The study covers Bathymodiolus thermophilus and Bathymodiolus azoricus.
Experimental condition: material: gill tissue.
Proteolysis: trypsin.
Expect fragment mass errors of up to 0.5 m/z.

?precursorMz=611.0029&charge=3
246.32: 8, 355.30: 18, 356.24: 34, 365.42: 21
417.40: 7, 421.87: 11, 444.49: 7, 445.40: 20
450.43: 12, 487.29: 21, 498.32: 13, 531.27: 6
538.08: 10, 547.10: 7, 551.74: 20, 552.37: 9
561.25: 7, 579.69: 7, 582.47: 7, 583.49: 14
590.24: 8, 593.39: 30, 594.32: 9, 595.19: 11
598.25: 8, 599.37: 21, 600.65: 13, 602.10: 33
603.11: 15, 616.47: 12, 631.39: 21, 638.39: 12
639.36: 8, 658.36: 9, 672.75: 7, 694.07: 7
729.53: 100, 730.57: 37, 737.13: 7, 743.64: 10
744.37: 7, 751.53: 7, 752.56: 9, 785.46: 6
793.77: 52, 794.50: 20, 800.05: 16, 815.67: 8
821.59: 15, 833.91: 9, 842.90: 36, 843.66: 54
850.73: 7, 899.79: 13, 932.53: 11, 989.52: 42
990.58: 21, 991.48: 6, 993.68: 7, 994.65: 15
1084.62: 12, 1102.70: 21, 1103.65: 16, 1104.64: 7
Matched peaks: [(246.32, "y2 +VK"), (487.29, "y4 +QI"), (616.47, "y5 +E"), (729.53, "y6 +I"), (365.42, "y6 2+"), (421.87, "y7 2+ +I"), (899.79, "y8 +G"), (450.43, "y8 2+"), (694.07, "y13 2+"), (743.64, "y14 2+ +V"), (800.05, "y15 2+ +I"), (850.73, "y16 2+ +T"), (445.40, "b4"), (631.39, "b6 +SV"), (932.53, "b9 +GDE"), (989.52, "b10 +G"), (1102.70, "b11 +I"), (551.74, "b11 2+"), (737.13, "b14 2+ +IEQ"), (793.77, "b15 2+ +I"), (842.90, "b16 2+ +V"), (785.46, "b8-H2O"), (1084.62, "b11-H2O"), (417.40, "a4"), (599.37, "y5-NH3 or b12-H2O 2+"), (730.57, "y6 isotope"), (990.58, "b10 isotope"), (1103.65, "b11 isotope")]
Match: MTIVSVGDEGIIEQIVK
Assignment confidence: 99%
Monoisotopic mass: 1829.9809 Da; Precursor mass error: +3.3 ppm; Explained intensity: 56%; Cleavages seen: 13 of 16; Observed mass: 1829.987 Da